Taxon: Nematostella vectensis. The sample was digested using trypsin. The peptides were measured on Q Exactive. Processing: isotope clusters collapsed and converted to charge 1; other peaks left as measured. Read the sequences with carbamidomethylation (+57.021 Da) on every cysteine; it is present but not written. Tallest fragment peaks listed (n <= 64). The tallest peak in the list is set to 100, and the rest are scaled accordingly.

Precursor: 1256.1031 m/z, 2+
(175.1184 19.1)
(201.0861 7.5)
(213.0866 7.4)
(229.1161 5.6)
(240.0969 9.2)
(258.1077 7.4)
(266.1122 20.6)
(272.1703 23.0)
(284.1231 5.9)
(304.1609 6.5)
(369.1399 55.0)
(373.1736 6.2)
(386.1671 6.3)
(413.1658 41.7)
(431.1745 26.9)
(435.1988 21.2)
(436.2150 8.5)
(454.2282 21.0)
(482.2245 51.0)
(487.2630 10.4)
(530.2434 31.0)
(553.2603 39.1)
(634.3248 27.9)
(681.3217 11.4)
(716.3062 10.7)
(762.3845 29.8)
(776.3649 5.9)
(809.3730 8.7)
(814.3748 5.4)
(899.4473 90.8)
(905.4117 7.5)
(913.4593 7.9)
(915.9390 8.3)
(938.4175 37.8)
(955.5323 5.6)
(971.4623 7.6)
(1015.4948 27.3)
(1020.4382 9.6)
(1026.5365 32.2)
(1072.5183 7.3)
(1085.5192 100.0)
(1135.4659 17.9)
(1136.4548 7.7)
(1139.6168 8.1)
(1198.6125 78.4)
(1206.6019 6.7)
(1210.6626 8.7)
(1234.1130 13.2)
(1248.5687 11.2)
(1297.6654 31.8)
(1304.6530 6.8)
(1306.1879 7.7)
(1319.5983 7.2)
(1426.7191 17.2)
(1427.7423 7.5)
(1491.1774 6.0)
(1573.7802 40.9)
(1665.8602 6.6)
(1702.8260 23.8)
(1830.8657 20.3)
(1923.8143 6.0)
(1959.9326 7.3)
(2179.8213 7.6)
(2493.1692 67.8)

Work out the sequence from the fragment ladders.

Charge 2+ and m/z 1256.1031 put the neutral mass of the precursor at 2510.192 Da.

The y series goes from the C-terminus, and its starting value is water plus a proton (19.018):
y1 175.1184: +156.1006 = R
y2 272.1703: +97.0519 = P
y? 487.2630: +215.0927 = maybe N + T, or Q + S; order not shown
y? 634.3248: +147.0618 = F
y? 762.3845: +128.0597 = Q
y? 899.4473: +137.0628 = H
y? 1085.5192: +186.0719 = W
y? 1198.6125: +113.0933 = L/I
y? 1297.6654: +99.0529 = V
y? 1426.7191: +129.0537 = E
y? 1573.7802: +147.0611 = F
y? 1702.8260: +129.0458 = E
y? 1830.8657: +128.0397 = Q
From the final y ion to the full peptide (MH+): 680.33 = a stretch that the mass alone does not identify

b series, reading in from the N-terminus, initial value a proton (1.007):
b? 240.0969: +239.0896 = a stretch that the mass alone does not identify
b? 369.1399: +129.0430 = E
b? 482.2245: +113.0846 = L/I
b? 553.2603: +71.0358 = A
b? 681.3217: +128.0614 = Q
b? 809.3730: +128.0513 = Q
b? 938.4175: +129.0445 = E

The steps fix {239.0896}ELAQQEFEVLWHQF{215.0927}PR, where a mass stands for residues that they leave open. L = Leu or Ile.

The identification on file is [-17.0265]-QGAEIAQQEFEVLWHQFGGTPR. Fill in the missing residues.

Gap 239.0896 -> [-17.0265]-QGA (239.091)
Gap 215.0927 -> GGT (215.091)
Peptide mass: 2510.198 Da (calculated).

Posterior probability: 0.99
Assignments: 175.1184 y1+ +R, 272.1703 y2+ +P, 487.2630 y5+ +GGT, 634.3248 y6+ +F, 762.3845 y7+ +Q, 899.4473 y8+ +H, 1085.5192 y9+ +W, 1198.6125 y10+ +L, 1297.6654 y11+ +V, 1426.7191 y12+ +E, 1573.7802 y13+ +F, 1702.8260 y14+ +E, 1830.8657 y15+ +Q, 915.9390 y15++, 1015.4948 y17++ +AQ, 240.0969 b3+ +[-17.0265]-QGA, 369.1399 b4+ +E, 482.2245 b5+ +I, 553.2603 b6+ +A, 681.3217 b7+ +Q, 809.3730 b8+ +Q, 938.4175 b9+ +E, 971.4623 y16-NH3++, 454.2282 a5+, 201.0861 internal-AE, 229.1161 internal-EV, 258.1077 internal-QE, 386.1671 internal-QQE